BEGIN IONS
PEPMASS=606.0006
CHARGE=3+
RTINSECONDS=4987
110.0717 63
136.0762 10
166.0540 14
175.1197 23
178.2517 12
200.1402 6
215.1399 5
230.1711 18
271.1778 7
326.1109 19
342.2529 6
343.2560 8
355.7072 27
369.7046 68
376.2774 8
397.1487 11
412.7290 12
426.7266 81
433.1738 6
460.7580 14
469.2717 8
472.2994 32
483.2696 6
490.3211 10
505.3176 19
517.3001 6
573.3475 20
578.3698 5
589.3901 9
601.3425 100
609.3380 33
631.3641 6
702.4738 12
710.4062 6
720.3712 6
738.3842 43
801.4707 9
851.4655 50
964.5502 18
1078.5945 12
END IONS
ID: (+229.16)-LEEHNIIEGYTIR (confident, 99%)
Mods: a TMT 6/10/11-plex tag on the N-terminus
Elemental formula: C78[13C]4H131N20[15N]O25
Precursor mass error: +3.9 ppm
Intensity explained: 66%
Bonds covered: 8 of 12
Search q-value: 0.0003
From protein: Transcriptional regulator, AsnC family (Dhaf_2206, B8FSM9)
Residues: 43-55
Precursor neutral mass: 1814.980 Da
Order taken from the database: I7-E8, G9-I12
Annotation: 175.1197 -> y1+; 609.3380 -> y5+; 851.4655 -> y7+; 964.5502 -> y8+; 343.2560 -> b1+; 472.2994 -> b2+; 601.3425 -> b3+; 369.7046 -> b4++; 426.7266 -> b5++; 483.2696 -> b6++; 271.1778 -> y2-NH3+; 720.3712 -> y6-H2O+; 573.3475 -> a3+; 215.1399 -> internal TI; 110.0717 -> imm H; 136.0762 -> imm Y; 230.1711 -> intact tag

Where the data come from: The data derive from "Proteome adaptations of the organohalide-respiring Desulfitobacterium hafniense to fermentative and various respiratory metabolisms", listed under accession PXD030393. The specimen is from Desulfitobacterium hafniense DCB-2. Protease used: trypsin. Instrument: Orbitrap Fusion Lumos, HCD.